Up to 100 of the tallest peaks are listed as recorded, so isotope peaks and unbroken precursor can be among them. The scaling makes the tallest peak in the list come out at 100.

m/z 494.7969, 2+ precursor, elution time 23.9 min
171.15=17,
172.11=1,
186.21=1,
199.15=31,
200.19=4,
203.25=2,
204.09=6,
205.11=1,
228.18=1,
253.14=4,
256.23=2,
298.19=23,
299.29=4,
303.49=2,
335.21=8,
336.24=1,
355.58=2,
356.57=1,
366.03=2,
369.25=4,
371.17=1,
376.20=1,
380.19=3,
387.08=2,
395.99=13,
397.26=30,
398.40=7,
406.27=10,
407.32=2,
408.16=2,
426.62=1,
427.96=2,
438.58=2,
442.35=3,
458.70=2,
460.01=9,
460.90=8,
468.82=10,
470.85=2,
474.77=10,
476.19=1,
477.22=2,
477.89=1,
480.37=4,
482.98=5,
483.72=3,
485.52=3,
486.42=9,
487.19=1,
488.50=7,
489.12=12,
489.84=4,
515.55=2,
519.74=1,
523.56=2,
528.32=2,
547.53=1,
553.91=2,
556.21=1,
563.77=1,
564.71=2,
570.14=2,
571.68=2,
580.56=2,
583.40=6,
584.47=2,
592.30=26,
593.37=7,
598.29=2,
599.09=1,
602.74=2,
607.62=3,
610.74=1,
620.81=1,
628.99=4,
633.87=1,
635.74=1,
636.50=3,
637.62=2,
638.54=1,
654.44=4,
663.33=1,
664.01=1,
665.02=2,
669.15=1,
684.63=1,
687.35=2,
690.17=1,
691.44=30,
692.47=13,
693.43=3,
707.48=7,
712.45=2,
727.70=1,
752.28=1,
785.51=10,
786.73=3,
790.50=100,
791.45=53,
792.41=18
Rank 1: VVVVVSAMGK
Assignment confidence: confident, 99%
Modifications: none
Calculated mass: 987.5787 Da
Error: +0.6 ppm
Intensity explained: 64%
Measured neutral mass: 987.579 Da
Order not shown by the fragments: V5-S6, G9-K10
Labelled peaks:
790.50 → y8
791.45 → y8+i
199.15 → b2
691.44 → y7
397.26 → b4
592.30 → y6
298.19 → b3
171.15 → a2
692.47 → y7+i
395.99 → y8^2
785.51 → b8
406.27 → y4
335.21 → y3
593.37 → y6+i
398.40 → b4+i
583.40 → b6
204.09 → y2
654.44 → b7
369.25 → a4
636.50 → b7-H2O
407.32 → y4+i
584.47 → b6+i

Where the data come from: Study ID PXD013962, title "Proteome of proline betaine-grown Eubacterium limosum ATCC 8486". The material is from Eubacterium limosum. Anaerobic cultures harvested at OD600 0.45; cryogrinding, RIPA and urea/thiourea lysis, TCA precipitation, trypsin digestion; 2D LC (high-pH C18, 8 fractions, then low-pH C18) on Orbitrap Fusion with CID/ETD ion-trap MS2. The sample: strain: ATCC 8486; material: cells; medium: defined medium with 50 mM proline betaine; treatment: growth substrate proline betaine. Proteins were proteolysed with trypsin. Mass spectrometer used: Orbitrap Fusion. MS2 resolution: low (0.5 m/z tolerance).